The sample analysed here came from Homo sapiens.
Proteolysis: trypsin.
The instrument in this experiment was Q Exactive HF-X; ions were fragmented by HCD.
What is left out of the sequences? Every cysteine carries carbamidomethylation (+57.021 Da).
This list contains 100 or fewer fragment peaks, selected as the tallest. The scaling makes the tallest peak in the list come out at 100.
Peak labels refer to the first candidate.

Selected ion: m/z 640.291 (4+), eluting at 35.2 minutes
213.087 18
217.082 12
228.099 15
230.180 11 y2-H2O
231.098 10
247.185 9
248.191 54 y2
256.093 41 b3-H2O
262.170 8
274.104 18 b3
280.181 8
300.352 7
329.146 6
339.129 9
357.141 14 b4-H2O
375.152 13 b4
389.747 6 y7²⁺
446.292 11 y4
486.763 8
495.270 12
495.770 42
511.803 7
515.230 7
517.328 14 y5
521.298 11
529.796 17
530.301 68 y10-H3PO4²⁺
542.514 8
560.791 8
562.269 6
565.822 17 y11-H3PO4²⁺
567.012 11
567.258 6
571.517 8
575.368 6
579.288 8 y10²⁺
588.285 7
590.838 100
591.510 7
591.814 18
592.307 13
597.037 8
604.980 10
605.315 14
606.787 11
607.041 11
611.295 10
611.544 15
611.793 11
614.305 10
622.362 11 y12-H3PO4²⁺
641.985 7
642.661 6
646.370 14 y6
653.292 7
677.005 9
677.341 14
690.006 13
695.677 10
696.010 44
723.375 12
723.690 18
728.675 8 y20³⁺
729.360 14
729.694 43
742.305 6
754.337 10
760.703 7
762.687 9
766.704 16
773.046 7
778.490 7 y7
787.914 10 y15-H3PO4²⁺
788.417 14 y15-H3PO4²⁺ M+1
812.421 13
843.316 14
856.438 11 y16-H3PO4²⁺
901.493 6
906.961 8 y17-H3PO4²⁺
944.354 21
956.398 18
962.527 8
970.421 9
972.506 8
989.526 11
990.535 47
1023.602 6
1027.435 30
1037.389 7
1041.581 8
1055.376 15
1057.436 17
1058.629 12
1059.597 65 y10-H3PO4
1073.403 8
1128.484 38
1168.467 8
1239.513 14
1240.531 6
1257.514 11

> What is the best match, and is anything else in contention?
GSETGSETHESDLAPS[+79.9663]DK[+4.0251]EAPTPK[+4.0251]
Certainty: secure, 99%

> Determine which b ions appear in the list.
b3 and b4.